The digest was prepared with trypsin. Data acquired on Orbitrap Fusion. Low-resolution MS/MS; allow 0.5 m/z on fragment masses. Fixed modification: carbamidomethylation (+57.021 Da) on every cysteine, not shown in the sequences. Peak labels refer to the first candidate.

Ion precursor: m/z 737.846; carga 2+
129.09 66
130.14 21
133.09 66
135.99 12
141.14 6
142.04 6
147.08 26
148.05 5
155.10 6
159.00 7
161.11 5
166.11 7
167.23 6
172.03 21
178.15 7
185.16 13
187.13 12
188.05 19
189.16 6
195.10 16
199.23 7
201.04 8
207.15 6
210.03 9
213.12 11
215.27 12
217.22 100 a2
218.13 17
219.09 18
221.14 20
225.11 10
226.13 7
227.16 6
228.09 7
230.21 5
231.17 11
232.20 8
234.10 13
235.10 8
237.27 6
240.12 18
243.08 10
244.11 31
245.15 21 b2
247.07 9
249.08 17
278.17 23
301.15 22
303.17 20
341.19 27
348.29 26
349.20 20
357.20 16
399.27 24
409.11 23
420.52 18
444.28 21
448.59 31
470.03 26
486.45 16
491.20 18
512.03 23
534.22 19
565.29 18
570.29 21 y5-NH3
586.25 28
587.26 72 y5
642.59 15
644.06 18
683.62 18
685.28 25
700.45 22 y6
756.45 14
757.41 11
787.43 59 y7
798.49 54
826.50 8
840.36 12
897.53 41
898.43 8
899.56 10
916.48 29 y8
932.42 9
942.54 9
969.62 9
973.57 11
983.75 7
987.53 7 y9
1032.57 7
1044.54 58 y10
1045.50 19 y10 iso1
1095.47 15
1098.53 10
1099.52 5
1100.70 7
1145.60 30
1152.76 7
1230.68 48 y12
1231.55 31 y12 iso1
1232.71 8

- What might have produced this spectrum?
  MIGEGAESLPADER [99%]

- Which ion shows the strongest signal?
  The ion a2 accounts for m/z 217.22: the first 2 residues (MI), charge 1+, minus CO.

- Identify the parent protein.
  4-diphosphocytidyl-2-C-methyl-D-erythritol kinase (ispE, A0R3D7), residues 70 to 83.

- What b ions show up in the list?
  b2.

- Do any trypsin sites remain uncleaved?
  It has none.